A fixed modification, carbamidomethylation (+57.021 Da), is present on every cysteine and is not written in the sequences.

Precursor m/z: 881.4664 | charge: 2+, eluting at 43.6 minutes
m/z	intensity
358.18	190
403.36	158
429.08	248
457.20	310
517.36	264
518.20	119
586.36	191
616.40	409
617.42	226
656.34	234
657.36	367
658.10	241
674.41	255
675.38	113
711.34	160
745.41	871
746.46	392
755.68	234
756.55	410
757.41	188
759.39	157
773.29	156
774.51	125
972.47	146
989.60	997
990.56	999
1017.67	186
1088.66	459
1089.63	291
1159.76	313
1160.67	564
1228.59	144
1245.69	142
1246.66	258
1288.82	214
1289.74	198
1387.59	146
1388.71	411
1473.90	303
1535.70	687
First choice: QVFVEAVIMEVNLDR
P(correct): 99%
Molecular formula: C78H128N20O24S; Calculated monoisotopic mass: 1760.9131 Da; Share of listed intensity explained: 52%; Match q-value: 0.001; Source protein: General secretion pathway protein D (gspD, Q1D9E0); Protein positions: 433-447; Observed mass: 1760.918 Da; Residues whose order the peaks leave open: Q1-V4, I8-M9, L13-R15
Identified fragments:
358.18	190	b3-NH3
403.36	158	y3
429.08	248	?
457.20	310	?
517.36	264	y4
518.20	119	y4 isotope
586.36	191	b5-NH3
616.40	409	y5
617.42	226	?
656.34	234	b6-H2O
657.36	367	b6-NH3
658.10	241	?
674.41	255	b6
675.38	113	b6 isotope
711.34	160	?
745.41	871	y6
746.46	392	y6 isotope
755.68	234	?
756.55	410	?
757.41	188	?
759.39	157	?
773.29	156	?
774.51	125	?
972.47	146	y8-NH3
989.60	997	y8
990.56	999	?
1017.67	186	b9
1088.66	459	y9
1089.63	291	y9 isotope
1159.76	313	y10
1160.67	564	?
1228.59	144	?
1245.69	142	b11
1246.66	258	?
1288.82	214	y11
1289.74	198	y11 isotope
1387.59	146	?
1388.71	411	?
1473.90	303	?
1535.70	687	?

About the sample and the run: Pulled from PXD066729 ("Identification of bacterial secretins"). Recorded for this sample: organism: Myxococcus xanthus; strain: DK1622; material: cell envelope. Digest: trypsin. Instrument: LTQ Orbitrap Elite (fragmentation by CID). The fragment scans are low resolution (about ±0.5 m/z).